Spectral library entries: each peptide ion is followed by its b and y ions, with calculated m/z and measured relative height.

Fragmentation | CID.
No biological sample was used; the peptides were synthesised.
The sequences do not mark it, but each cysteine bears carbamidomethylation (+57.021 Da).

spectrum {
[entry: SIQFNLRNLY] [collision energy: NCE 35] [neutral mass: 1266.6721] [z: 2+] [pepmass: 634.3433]
m/z,intensidad,asignación
182.081,3.0,y1
201.123,2.0,b2
295.165,2.0,y2
329.182,6.0,b3
409.208,2.0,y3
430.243,2.0,b7++
470.256,3.0,y7++
476.250,3.0,b4
487.264,7.0,b8++
534.285,46.0,y8++
543.806,100.0,b9++
565.309,13.0,y4
590.293,3.0,b5
678.393,7.0,y5
703.377,4.0,b6
792.436,11.0,y6
859.478,9.0,b7
939.505,15.0,y7
973.521,9.0,b8
1067.563,7.0,y8
1086.605,8.0,b9
}

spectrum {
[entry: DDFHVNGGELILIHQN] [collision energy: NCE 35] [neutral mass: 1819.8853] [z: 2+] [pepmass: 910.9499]
m/z,intensidad,asignación
261.119,3.0,y2
398.178,26.0,y3
511.262,15.0,y4
515.188,21.0,b4
518.793,1.0,y9++
542.738,3.0,b10++
599.280,4.0,b11++
614.257,28.0,b5
624.346,38.0,y5
655.822,3.0,b12++
712.364,11.0,b13++
722.389,27.0,y13++
728.300,13.0,b6
737.430,14.0,y6
780.894,33.0,b14++
785.321,12.0,b7
795.923,78.0,y14++
842.343,6.0,b8
844.923,100.0,b15++
850.515,18.0,y7
853.436,29.0,y15++
971.385,19.0,b9
979.557,3.0,y8
1036.579,10.0,y9
1084.469,17.0,b10
1093.600,17.0,y10
1197.553,46.0,b11
1207.643,47.0,y11
1306.711,20.0,y12
1310.638,33.0,b12
1423.722,49.0,b13
1443.770,2.0,y13
1560.781,30.0,b14
1688.839,3.0,b15
}

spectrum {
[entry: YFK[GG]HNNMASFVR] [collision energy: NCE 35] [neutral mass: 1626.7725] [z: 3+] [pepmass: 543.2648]
m/z,intensidad,asignación
175.119,3.0,y1
254.648,1.0,y4++
274.187,3.0,y2
290.166,1.0,y5++
311.139,10.0,b2
345.672,3.0,b4++
355.686,2.0,y6++
402.693,8.0,b5++
412.708,3.0,y7++
421.256,11.0,y3
459.714,25.0,b6++
469.729,3.0,y8++
508.288,87.0,y4
525.235,100.0,b7++
553.277,5.0,b3
560.753,33.0,b8++
579.325,94.0,y5
604.269,5.0,b9++
659.328,38.0,y10++
677.803,3.0,b10++
690.336,6.0,b4
710.365,17.0,y6
727.338,3.0,b11++
732.862,8.0,y11++
804.379,3.0,b5
824.408,5.0,y7
918.422,2.0,b6
938.451,2.0,y8
}

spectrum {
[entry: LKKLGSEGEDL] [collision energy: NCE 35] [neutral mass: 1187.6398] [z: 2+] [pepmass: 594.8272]
m/z,intensidad,asignación
242.186,9.0,b2
247.129,5.0,y2
370.281,4.0,b3
433.193,2.0,y4
471.766,13.0,b9++
474.238,1.0,y9++
483.365,11.0,b4
529.280,100.0,b10++
538.285,39.0,y10++
540.387,4.0,b5
562.235,4.0,y5
627.419,3.0,b6
649.268,3.0,y6
706.289,7.0,y7
756.461,12.0,b7
813.483,2.0,b8
819.373,13.0,y8
942.525,10.0,b9
947.468,37.0,y9
1057.552,4.0,b10
1075.563,3.0,y10
}

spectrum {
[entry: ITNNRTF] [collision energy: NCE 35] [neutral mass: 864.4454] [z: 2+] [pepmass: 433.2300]
m/z,intensidad,asignación
166.086,12.0,y1
215.139,32.0,b2
267.134,9.0,y2
326.164,5.0,y5++
329.182,2.0,b3
350.690,13.0,b6++
376.688,9.0,y6++
443.225,1.0,b4
537.278,10.0,y4
599.326,7.0,b5
651.321,100.0,y5
700.374,14.0,b6
752.369,28.0,y6
}

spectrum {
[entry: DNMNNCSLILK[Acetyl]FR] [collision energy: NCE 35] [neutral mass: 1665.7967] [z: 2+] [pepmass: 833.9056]
m/z,intensidad,asignación
322.187,39.0,y2
361.118,3.0,b3
475.161,5.0,b4
492.293,77.0,y3
589.203,6.0,b5
605.377,100.0,y4
653.850,4.0,y10++
718.461,44.0,y5
719.371,35.0,y11++
749.234,7.0,b6
776.392,4.0,y12++
918.577,26.0,y7
949.350,9.0,b8
1062.434,28.0,b9
1078.608,20.0,y8
1175.518,24.0,b10
1192.651,18.0,y9
1306.694,17.0,y10
1345.624,31.0,b11
1492.692,12.0,b12
}

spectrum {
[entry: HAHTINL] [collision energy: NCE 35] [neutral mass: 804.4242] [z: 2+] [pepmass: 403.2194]
m/z,intensidad,asignación
132.102,1.0,y1
209.103,1.0,b2
246.145,38.0,y2
280.651,3.0,b5++
337.672,100.0,b6++
346.162,6.0,b3
359.229,2.0,y3
447.210,3.0,b4
460.277,1.0,y4
560.294,45.0,b5
674.337,4.0,b6
}

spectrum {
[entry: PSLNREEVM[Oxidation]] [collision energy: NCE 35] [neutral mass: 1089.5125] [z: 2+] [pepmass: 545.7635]
m/z,intensidad,asignación
166.053,73.1,y1
185.092,26.9,b2
265.122,71.1,y2
284.664,3.8,b5++
298.176,7.7,b3
340.158,3.8,y5++
349.185,7.7,b6++
394.164,9.6,y3
397.179,5.8,y6++
412.219,9.6,b4
413.706,100.0,b7++
453.721,13.5,y7++
497.237,15.4,y8++
523.207,17.3,y4
568.320,26.9,b5
679.308,17.3,y5
697.363,28.9,b6
793.351,34.6,y6
826.405,69.2,b7
906.435,28.9,y7
925.474,94.2,b8
993.467,9.6,y8
}

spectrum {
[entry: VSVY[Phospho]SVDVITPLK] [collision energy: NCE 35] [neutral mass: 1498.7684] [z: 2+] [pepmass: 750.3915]
m/z,intensidad,asignación
260.197,2.0,y2
357.250,32.0,y3
458.297,85.0,y4
529.206,15.0,b4
571.381,46.0,y5
607.807,2.0,y10++
616.238,3.0,b5
657.341,100.0,y11++
670.450,19.0,y6
700.857,26.0,y12++
715.306,6.0,b6
785.477,41.0,y7
830.333,14.0,b7
884.545,14.0,y8
929.402,18.0,b8
971.577,31.0,y9
1042.486,30.0,b9
1143.533,11.0,b10
1214.607,41.0,y10
1313.675,6.0,y11
1353.670,4.0,b12
1400.707,2.0,y12
}